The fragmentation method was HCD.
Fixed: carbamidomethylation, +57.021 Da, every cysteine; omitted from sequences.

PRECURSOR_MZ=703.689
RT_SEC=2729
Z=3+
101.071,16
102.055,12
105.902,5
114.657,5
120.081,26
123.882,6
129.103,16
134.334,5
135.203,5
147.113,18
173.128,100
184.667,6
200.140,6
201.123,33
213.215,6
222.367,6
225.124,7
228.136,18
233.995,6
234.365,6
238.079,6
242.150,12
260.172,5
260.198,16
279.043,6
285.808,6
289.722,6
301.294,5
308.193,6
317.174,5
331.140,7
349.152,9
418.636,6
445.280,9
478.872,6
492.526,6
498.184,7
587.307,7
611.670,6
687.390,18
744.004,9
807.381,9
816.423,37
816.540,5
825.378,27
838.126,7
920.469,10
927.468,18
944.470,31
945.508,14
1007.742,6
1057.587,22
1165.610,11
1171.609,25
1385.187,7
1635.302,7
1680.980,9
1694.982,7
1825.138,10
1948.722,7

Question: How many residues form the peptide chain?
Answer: Its length is 19 residues.

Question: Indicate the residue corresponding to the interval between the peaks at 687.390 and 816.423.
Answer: Observed difference: 129.033. Matching residue: glutamate (E). Residue mass: 129.043.

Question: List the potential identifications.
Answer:
1. TVGSFGFEINLQENQNALK, 0.99

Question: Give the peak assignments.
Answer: Imm-Q 101.071, Imm-E 102.055, Imm-F 120.081, y1-H2O 129.103, y1 147.113, a2 173.128, int IN-CO 200.140, b2 201.123, int IN 228.136, int LQ 242.150, y2 260.198, int GSFG 349.152, y4 445.280, y6 687.390, b8-H2O 807.381, y7 816.423, b8 825.378, b9-H2O 920.469, y8-NH3 927.468, y8 944.470, b11 1165.610, y10 1171.609

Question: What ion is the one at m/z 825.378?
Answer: The peak at m/z 825.378 is assigned to b8, which represents the first 8 residues (TVGSFGFE), charge 1+.